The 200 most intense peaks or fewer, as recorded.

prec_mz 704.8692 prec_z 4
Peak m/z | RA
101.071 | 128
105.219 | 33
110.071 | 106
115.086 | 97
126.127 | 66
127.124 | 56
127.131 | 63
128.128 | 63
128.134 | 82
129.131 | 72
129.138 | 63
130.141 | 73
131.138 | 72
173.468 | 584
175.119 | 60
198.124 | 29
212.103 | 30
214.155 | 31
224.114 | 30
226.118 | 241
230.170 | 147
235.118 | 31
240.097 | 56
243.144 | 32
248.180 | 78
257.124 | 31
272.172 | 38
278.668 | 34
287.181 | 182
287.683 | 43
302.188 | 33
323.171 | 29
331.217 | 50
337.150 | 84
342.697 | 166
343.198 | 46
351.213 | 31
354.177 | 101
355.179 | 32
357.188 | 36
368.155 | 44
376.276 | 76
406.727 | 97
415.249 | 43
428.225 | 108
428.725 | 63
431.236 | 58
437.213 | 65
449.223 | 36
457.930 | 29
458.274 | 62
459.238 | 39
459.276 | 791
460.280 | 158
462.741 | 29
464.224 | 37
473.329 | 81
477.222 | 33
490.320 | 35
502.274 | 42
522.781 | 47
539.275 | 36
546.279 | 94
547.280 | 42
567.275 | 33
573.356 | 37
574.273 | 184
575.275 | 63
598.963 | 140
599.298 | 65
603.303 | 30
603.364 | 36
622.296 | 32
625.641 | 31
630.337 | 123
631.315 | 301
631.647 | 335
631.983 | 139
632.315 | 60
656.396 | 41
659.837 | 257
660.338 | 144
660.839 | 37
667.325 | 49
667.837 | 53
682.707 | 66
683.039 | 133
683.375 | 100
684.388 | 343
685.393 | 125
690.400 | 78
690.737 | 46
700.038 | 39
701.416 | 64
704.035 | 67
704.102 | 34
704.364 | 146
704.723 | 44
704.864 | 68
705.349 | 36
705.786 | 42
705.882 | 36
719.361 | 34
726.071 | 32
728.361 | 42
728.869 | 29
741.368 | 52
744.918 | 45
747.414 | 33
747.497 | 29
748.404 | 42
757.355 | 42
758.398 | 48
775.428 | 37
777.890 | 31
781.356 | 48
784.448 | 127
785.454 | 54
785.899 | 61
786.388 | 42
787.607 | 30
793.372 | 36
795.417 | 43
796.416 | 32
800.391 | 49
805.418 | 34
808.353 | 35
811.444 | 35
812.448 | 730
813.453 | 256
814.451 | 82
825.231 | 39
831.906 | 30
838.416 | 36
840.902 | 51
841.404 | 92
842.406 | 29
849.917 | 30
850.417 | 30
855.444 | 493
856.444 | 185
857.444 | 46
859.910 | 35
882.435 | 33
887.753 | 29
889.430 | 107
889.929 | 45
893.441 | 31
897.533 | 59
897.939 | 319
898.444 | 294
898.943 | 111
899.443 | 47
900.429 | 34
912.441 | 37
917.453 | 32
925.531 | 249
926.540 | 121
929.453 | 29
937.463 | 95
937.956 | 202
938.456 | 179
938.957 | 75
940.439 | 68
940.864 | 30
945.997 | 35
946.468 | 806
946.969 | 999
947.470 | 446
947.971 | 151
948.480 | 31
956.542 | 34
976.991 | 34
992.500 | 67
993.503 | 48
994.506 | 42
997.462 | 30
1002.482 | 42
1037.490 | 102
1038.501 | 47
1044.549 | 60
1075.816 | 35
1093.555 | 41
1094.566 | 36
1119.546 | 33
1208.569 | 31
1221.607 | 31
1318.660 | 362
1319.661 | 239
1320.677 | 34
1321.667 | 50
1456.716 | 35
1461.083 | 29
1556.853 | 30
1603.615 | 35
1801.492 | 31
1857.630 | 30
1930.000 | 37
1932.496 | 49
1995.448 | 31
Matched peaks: 101.071 -> imm Q, 110.071 -> imm H, 126.127 -> reporter ion, 127.124 -> reporter ion, 127.131 -> reporter ion, 128.128 -> reporter ion, 128.134 -> reporter ion, 129.131 -> reporter ion, 129.138 -> reporter ion, 130.141 -> reporter ion, 131.138 -> reporter ion, 175.119 -> y1, 198.124 -> internal QP-CO, 226.118 -> internal QP, 230.170 -> tag ion, 235.118 -> internal HP, 257.124 -> internal QQ, 323.171 -> internal PPQ, 331.217 -> b1, 354.177 -> internal QPQ, 355.179 -> internal QPQ 13C, 357.188 -> y3-NH3, 428.225 -> y8++, 428.725 -> y8++ 13C, 431.236 -> y4, 437.213 -> internal PPQN, 459.276 -> b2, 460.280 -> b2 13C, 464.224 -> internal HPQT, 477.222 -> internal PQNH, 502.274 -> y5, 574.273 -> internal PPQNH, 575.275 -> internal PPQNH 13C, 598.963 -> y16+++, 599.298 -> y16+++ 13C, 630.337 -> y6, 631.315 -> y17+++, 631.647 -> y17+++ 13C, 631.983 -> y17+++ 13C2, 632.315 -> y17+++ 13C3, 656.396 -> a4, 659.837 -> y12++, 660.338 -> y12++ 13C, 660.839 -> y12++ 13C2, 684.388 -> b4, 685.393 -> b4 13C, 704.864 -> precursor++++, 719.361 -> y13-H2O++, 728.361 -> y13++, 728.869 -> y13++ 13C, 741.368 -> y7-NH3, 758.398 -> y7, 784.448 -> a5, 785.454 -> a5 13C, 795.417 -> b5-NH3, 796.416 -> b5-NH3 13C, 812.448 -> b5, 813.453 -> b5 13C, 814.451 -> b5 13C2, 838.416 -> y8-NH3, 840.902 -> y15-NH3++, 841.404 -> y15-NH3++ 13C, 855.444 -> y8, 856.444 -> y8 13C, 857.444 -> y8 13C2, 889.430 -> y16-NH3++, 889.929 -> y16-NH3++ 13C, 897.533 -> a6, 897.939 -> y16++, 898.444 -> y16++ 13C, 898.943 -> y16++ 13C2, 899.443 -> y16++ 13C3, 925.531 -> b6, 926.540 -> b6 13C, 937.463 -> y17-H2O++, 937.956 -> y17-NH3++, 938.456 -> y17-NH3++ 13C, 938.957 -> y17-NH3++ 13C2, 946.468 -> y17++, 946.969 -> y17++ 13C, 947.470 -> y17++ 13C2, 947.971 -> y17++ 13C3, 992.500 -> y9, 993.503 -> y9 13C, 994.506 -> y9 13C2, 1093.555 -> y10, 1094.566 -> y10 13C, 1221.607 -> y11, 1318.660 -> y12, 1319.661 -> y12 13C, 1321.667 -> b22++
Proposed sequence: (+229.16)-TQPQQIPPQNHPQTHPQQAGQAR (prob. 99%)
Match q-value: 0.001 | Protein match: DNA binding domain with preference for A/T rich regions-like protein (CTHT_0059360, G0SEQ8) | Species: Chaetomium thermophilum

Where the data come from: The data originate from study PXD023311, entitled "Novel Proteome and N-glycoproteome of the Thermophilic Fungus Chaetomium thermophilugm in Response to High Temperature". This sample is of Thermochaetoides thermophila origin. Sample conditions: strain: CGMCC 3.17990; material: mycelium; medium: CCM medium; time: 3 days growth; temperature: 30, 50 and 55 °C mixed in one TMT set; fraction: 1. Proteins were subjected to digestion with trypsin. The fragmentation method was HCD, and the measurements were made on Q Exactive Plus.